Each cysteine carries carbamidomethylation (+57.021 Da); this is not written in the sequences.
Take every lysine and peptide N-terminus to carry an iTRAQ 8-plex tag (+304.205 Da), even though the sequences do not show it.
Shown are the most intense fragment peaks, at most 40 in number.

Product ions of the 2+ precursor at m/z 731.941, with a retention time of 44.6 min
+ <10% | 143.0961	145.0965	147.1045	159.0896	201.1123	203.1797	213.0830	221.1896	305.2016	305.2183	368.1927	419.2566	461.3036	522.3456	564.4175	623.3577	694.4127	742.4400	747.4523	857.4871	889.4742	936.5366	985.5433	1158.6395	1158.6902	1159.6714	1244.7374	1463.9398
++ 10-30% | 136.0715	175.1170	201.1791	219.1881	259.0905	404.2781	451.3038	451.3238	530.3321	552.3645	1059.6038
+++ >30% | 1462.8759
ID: VGLFPDILER [confident, 98%]
Modifications: only the fixed ones
Calculated mass: 1461.8498 Da
Intensity explained: 17%
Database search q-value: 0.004
Neutral mass: 1461.867 Da
Residues the ladder does not order: F4-D6, I7-E9
What each peak is: [(175.1170, "y1"), (530.3321, "y4"), (889.4742, "y7"), (1059.6038, "y9"), (404.2781, "b1"), (461.3036, "b2"), (985.5433, "y8-NH3")]

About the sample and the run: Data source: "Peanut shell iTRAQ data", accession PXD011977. The biological source of the sample is Arachis hypogaea. Sample conditions: run type: fraction series; material: shell; extract: high-pH reversed-phase peptide fraction; itraq channels: mixed treatment conditions. Cleavage enzyme: trypsin. Spectra were acquired on TripleTOF 5600.